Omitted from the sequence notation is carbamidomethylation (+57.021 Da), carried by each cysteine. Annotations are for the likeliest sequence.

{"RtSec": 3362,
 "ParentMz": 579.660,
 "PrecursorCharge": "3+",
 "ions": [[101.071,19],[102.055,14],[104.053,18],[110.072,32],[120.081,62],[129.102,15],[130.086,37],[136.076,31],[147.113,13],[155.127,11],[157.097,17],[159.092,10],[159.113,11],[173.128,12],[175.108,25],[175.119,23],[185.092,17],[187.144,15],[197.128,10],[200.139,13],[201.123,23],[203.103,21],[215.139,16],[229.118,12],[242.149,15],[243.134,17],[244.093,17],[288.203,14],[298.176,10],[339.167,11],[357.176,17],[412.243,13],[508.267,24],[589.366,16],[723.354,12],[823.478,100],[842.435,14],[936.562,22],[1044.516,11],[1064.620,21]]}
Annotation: 175.119 is y1; 589.366 is y5; 823.478 is y7; 412.243 is y7 2+; 936.562 is y8; 1064.620 is y9; 203.103 is b2; 185.092 is b2-H2O; 298.176 is b3-H2O; 175.108 is a2; 339.167 is internal IEN-H2O; 357.176 is internal IEN; 101.071 is immonium Q; 102.055 is immonium E; 110.072 is immonium H
Putative IDs:
  TTIENIQLPHTLLSR isolated at M+1 [80%]
  TTIEN[Deamidated]IQLPHTLLSR [5%]
Either deamidation, or the instrument picked a heavier isotope.
Protein's organism: Homo sapiens

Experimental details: The biological material was derived from Homo sapiens. Proteins were subjected to digestion with trypsin. Method used for fragmentation: HCD.